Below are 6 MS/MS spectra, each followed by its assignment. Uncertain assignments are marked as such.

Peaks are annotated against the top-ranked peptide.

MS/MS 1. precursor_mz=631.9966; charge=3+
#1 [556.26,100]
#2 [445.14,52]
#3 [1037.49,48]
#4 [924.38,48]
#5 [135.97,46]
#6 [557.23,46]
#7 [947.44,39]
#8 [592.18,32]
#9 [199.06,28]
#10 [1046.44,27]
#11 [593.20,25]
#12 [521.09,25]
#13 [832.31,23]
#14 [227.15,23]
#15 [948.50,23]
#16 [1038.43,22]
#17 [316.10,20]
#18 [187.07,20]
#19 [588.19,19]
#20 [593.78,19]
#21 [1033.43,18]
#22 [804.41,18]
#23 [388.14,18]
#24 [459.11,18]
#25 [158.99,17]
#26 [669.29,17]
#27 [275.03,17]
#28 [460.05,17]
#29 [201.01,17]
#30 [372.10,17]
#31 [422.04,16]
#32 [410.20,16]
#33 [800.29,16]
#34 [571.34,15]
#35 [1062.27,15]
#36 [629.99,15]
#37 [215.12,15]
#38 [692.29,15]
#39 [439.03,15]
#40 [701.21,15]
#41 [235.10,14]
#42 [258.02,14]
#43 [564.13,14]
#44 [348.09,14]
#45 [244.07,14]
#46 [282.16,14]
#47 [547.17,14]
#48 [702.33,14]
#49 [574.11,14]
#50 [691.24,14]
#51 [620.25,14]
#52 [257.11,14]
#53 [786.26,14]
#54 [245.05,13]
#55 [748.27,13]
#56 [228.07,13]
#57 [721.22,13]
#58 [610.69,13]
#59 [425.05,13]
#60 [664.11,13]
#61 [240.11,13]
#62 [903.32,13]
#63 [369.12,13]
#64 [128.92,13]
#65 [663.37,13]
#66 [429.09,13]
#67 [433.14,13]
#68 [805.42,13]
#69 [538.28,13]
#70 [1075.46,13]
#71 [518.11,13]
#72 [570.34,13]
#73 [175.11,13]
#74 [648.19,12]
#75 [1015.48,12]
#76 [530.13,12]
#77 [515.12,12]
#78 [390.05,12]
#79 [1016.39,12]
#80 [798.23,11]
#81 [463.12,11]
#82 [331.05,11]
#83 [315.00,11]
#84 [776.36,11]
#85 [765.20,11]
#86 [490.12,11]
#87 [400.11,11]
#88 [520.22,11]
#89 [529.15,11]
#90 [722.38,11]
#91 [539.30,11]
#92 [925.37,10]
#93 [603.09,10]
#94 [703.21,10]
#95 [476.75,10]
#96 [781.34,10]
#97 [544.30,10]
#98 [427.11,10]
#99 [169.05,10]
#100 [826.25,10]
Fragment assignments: 135.97: imm. Y, 257.11: y2-H2O, 258.02: y2-NH3, 275.03: y2, 316.10: b3, 388.14: y3, 427.11: b4-H2O, 445.14: b4, 459.11: y4, 538.28: y9++ or y5-H2O, 556.26: y5, 557.23: y5 13C, 592.18: b5, 669.29: y6, 691.24: b6, 832.31: y7, 947.44: y8, 948.50: y8 13C, 1075.46: y9
Best hit: PFAEFVQQDYLPALQK - high, 99%
Precursor error: +0.4 ppm; Order not shown by the fragments: P1-A3, Q15-K16

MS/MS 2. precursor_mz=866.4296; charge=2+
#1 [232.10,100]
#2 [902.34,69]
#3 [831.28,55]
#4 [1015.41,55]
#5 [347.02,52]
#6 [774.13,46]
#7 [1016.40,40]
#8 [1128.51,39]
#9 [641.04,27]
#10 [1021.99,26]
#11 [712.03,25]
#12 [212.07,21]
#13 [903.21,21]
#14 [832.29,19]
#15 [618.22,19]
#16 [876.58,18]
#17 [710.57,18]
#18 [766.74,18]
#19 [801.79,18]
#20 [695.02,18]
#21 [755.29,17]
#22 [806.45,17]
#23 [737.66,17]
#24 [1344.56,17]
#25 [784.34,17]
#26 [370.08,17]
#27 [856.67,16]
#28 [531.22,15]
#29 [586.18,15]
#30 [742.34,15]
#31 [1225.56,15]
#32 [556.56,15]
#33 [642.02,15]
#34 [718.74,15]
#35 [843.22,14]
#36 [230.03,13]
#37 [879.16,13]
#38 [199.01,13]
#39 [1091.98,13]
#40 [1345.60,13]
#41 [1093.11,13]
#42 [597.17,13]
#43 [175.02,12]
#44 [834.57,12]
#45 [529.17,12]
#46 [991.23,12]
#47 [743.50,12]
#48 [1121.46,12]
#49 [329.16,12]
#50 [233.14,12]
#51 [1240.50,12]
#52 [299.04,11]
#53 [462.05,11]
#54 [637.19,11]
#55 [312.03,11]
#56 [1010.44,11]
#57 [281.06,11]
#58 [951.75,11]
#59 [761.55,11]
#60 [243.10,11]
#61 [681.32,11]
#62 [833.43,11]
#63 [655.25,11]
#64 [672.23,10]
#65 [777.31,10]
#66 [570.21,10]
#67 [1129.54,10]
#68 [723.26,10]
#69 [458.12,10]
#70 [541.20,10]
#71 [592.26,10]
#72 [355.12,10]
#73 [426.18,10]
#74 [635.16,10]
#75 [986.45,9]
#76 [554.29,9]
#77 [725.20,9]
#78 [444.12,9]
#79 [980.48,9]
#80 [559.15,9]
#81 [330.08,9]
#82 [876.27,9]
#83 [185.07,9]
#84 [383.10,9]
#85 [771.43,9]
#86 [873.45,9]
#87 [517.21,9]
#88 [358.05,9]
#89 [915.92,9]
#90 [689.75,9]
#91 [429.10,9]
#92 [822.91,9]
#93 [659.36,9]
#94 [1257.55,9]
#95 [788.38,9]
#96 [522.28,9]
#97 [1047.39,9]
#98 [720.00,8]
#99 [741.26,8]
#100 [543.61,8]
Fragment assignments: 175.02: y1, 212.07: b3-H2O, 230.03: b3, 232.10: y2, 299.04: b4-H2O, 347.02: y3, 370.08: b5-H2O, 444.12: y4-H2O, 462.05: y4, 586.18: b7-H2O, 774.13: y7, 831.28: y8, 832.29: y8 13C, 902.34: y9, 903.21: y9 13C, 1015.41: y10, 1016.40: y10 13C, 1128.51: y11, 1129.54: y11 13C, 1240.50: y12-NH3, 1257.55: y12, 1344.56: y13, 1345.60: y13 13C
Best hit: GTASASEILAGALQDN[Deamidated]GR - high, 98%
Precursor error: +0.7 ppm; Order not shown by the fragments: G1-A3, S4-A5, A12-Q14

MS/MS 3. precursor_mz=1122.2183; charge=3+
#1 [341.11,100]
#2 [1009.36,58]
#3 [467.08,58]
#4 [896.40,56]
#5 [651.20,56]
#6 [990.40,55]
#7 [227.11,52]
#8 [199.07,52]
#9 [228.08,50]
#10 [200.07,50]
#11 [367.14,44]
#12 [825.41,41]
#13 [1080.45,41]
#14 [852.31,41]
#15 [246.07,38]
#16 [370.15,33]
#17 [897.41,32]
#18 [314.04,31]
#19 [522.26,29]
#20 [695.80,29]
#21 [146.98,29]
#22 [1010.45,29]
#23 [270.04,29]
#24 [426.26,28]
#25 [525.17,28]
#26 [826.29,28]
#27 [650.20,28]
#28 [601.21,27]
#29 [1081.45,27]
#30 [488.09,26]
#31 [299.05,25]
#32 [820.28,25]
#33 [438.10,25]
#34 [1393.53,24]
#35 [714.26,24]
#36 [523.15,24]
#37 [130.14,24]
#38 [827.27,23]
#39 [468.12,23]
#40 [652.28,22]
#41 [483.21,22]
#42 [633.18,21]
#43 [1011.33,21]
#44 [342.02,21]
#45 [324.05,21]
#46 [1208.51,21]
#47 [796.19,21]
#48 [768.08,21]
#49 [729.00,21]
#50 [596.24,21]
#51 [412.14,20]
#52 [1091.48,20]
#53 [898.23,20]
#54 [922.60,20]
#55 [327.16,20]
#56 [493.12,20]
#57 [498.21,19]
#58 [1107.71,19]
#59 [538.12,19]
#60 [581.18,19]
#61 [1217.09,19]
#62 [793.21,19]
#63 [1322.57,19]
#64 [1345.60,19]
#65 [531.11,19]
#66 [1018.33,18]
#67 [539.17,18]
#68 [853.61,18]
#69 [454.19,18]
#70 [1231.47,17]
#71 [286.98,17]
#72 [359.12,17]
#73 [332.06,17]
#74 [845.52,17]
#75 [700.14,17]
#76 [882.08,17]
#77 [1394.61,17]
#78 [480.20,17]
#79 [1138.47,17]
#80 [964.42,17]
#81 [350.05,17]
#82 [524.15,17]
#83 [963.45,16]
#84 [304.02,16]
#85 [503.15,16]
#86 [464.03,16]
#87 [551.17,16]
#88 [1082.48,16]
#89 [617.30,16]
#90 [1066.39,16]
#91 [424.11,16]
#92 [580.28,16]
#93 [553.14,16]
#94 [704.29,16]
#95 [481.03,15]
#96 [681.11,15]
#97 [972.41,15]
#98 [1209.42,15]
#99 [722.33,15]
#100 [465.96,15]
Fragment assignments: 146.98: y1, 199.07: a2, 227.11: b2, 246.07: y2, 324.05: b3-NH3, 341.11: b3, 359.12: y3, 454.19: b4, 522.26: y4, 525.17: b5, 596.24: b6, 651.20: y5, 652.28: y5 13C, 825.41: y6, 826.29: y6 13C, 896.40: y7, 897.41: y7 13C, 972.41: b10-H2O, 990.40: b10, 1009.36: y8, 1010.45: y8 13C, 1080.45: y9, 1081.45: y9 13C, 1208.51: y10, 1209.42: y10 13C, 1322.57: y11, 1393.53: y12, 1394.61: y12 13C
Best hit: LINLAAAEGHPSAVM[Oxidation]DMSFANQALAC[Propionamide]EYLVK - low, 45%; else LINLAAAEGHPSAVMDM[Oxidation]SFANQALAC[Propionamide]EYLVK - very low, 25%; else something unlisted - very low, 30%

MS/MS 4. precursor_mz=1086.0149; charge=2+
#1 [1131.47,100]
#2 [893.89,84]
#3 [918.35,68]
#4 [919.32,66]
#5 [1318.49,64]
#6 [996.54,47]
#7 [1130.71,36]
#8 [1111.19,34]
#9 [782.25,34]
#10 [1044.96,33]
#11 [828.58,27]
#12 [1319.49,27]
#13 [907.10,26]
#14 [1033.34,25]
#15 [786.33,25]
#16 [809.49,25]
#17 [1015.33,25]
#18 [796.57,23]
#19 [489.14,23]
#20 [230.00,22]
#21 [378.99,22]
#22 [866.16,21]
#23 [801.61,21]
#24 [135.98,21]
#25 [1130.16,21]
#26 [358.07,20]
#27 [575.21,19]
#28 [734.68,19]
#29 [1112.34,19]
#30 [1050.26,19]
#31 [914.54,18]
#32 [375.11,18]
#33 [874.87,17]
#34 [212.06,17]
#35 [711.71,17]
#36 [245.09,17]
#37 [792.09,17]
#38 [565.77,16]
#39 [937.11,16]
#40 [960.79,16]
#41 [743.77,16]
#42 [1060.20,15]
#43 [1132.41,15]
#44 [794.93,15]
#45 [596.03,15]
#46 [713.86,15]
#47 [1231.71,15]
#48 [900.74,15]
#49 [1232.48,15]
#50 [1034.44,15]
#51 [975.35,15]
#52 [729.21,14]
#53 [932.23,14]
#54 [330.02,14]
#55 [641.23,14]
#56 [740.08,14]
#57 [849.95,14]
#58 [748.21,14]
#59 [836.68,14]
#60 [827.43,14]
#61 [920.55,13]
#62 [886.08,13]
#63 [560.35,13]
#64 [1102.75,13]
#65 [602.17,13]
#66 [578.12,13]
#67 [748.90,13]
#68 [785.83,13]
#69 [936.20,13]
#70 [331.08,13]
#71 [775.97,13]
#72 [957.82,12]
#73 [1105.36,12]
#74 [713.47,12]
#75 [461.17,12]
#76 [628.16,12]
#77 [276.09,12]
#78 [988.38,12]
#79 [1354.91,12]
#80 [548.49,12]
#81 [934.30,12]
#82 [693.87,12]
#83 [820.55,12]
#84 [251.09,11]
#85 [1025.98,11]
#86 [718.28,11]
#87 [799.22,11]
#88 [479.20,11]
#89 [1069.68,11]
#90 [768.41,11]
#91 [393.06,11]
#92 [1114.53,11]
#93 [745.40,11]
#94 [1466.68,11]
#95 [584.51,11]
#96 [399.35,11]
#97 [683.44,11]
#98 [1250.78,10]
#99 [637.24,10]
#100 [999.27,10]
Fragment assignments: 135.98: imm. Y, 212.06: b2-H2O, 230.00: b2, 276.09: y2, 375.11: b3-H2O, 393.06: b3, 489.14: b4-NH3, 565.77: y10++, 918.35: y8, 1015.33: y9-H2O, 1033.34: y9, 1034.44: y9 13C, 1318.49: y12, 1319.49: y12 13C
Best hit: QTYIAEFSTPN[Deamidated]GSQQIETR - medium, 75%; else something unlisted - very low, 25%

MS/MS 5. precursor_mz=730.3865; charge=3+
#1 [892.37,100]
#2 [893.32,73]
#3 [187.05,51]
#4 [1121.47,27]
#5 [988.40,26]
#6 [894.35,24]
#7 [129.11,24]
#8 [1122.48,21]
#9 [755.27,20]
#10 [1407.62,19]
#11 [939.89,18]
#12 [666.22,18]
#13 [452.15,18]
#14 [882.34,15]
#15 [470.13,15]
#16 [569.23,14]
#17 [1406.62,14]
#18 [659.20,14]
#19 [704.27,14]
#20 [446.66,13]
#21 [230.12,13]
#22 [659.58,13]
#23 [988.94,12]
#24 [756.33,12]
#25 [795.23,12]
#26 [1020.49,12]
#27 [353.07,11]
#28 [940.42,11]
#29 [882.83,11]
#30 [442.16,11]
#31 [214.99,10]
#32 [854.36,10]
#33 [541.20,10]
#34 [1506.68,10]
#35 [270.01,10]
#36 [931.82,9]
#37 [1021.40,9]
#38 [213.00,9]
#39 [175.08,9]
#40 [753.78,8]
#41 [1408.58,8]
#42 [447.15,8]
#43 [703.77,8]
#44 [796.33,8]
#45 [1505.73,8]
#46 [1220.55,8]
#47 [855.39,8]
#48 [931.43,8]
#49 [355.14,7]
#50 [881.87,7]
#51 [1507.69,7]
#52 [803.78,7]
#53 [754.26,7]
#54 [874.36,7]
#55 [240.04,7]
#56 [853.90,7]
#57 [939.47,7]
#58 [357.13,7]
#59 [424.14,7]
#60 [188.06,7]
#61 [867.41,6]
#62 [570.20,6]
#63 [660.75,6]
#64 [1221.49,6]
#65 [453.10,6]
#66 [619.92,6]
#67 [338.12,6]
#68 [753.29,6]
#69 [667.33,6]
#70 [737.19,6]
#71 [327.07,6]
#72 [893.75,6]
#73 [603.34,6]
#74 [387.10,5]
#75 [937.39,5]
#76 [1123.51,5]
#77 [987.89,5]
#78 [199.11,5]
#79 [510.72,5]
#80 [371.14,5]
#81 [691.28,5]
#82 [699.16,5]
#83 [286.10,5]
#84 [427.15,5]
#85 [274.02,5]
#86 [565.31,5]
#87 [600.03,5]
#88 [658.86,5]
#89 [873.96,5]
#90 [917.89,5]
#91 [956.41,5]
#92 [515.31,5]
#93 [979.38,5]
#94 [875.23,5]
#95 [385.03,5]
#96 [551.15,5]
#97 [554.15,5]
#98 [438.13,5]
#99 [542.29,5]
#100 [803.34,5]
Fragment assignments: 175.08: y1, 187.05: a2, 214.99: b2, 338.12: y2, 427.15: b4, 446.66: y7++, 452.15: y3, 453.10: y3 13C, 510.72: y8++, 565.31: y4, 569.23: y15+++, 659.20: y18+++, 666.22: y5, 704.27: y12++, 795.23: y6, 874.36: y7-H2O, 875.23: y7-H2O 13C, 882.34: y16++, 892.37: y7, 893.32: y7 13C, 939.89: y17++, 988.40: y18++, 1020.49: y8, 1021.40: y8 13C, 1121.47: y9, 1122.48: y9 13C, 1220.55: y10, 1221.49: y10 13C, 1406.62: y12, 1506.68: b15-NH3, 1507.69: b15-NH3 13C
Best hit: TLPN[Deamidated]GTVVGEVTKPETINYR - fairly high, 90%
Precursor error: +0.0 ppm; Order not shown by the fragments: T1-L2, T6-V8, G9-E10

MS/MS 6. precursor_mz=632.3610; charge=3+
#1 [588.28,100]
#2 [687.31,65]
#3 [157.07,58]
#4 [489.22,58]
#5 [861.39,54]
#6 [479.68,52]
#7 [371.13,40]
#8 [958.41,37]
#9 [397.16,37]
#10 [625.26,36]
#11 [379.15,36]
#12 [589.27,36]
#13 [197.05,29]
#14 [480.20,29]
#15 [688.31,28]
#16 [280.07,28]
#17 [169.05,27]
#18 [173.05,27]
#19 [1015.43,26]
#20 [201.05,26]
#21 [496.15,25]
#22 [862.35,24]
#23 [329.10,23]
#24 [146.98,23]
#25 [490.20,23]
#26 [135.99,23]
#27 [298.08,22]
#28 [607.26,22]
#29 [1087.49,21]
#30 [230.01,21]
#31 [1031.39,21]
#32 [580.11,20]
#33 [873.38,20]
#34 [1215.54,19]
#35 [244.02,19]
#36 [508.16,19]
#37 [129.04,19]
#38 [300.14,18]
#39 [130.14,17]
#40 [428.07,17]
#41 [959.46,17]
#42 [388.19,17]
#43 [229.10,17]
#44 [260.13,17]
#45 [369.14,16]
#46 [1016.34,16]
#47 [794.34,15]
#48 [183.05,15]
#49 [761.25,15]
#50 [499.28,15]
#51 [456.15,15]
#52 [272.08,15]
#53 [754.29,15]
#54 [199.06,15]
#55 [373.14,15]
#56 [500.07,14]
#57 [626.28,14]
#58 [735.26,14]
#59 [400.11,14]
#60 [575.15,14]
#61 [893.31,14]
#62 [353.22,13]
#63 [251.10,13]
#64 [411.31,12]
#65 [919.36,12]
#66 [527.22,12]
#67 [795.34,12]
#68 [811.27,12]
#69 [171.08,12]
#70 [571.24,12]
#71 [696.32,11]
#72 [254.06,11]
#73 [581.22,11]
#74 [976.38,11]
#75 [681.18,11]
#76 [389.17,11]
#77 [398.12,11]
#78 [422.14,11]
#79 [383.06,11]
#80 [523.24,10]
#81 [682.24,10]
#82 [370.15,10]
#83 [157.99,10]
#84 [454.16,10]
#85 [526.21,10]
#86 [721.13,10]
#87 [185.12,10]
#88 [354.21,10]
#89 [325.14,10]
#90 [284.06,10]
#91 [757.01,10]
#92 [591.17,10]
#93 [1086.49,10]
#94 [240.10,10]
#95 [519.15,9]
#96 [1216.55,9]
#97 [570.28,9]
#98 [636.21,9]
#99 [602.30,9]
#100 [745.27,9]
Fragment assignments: 129.04: y1-H2O, 146.98: y1, 157.07: a2, 185.12: b2, 254.06: a3, 260.13: y2, 371.13: y3-NH3, 388.19: y3, 454.16: a5, 479.68: y8++, 489.22: y4, 490.20: y4 13C, 508.16: y9++, 570.28: y5-H2O, 571.24: y5-NH3, 588.28: y5, 589.27: y5 13C, 687.31: y6, 688.31: y6 13C, 754.29: b15++, 861.39: y7, 862.35: y7 13C, 958.41: y8, 959.46: y8 13C, 1015.43: y9, 1016.34: y9 13C, 1086.49: y10, 1215.54: y11, 1216.55: y11 13C
Best hit: AIPVTVVEAGPC[Propionamide]VVTQIK - fairly high, 90%
Precursor error: +0.7 ppm; Order not shown by the fragments: A1-I2, P3-V7

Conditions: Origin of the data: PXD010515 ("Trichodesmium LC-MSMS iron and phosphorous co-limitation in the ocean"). Taxon: Trichodesmium erythraeum IMS101. Sample details: strain: IMS101. Enzymatic digestion was performed using trypsin. The spectra were recorded on Orbitrap Fusion. Fragment m/z values are accurate only to about 0.5.